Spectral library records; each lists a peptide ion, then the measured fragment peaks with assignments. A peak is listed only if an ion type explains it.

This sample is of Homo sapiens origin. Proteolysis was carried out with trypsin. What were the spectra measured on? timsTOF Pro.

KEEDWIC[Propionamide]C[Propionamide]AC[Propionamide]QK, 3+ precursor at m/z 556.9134
258.1453[7] b2
335.6412[4] b5-H2O^2+
449.2210[19] y3
485.1888[4] b4-NH3
502.2178[11] b4
520.2573[39] y4
660.2996[8] a5
670.2875[16] b5-H2O
688.2950[63] b5
694.2999[62] y5
773.3823[21] a6
801.3813[42] b6
851.3218[16] y6-NH3
868.3495[100] y6
975.4284[5] b7
976.4235[6] b7 13C
981.4357[6] y7
Match confidence: near certain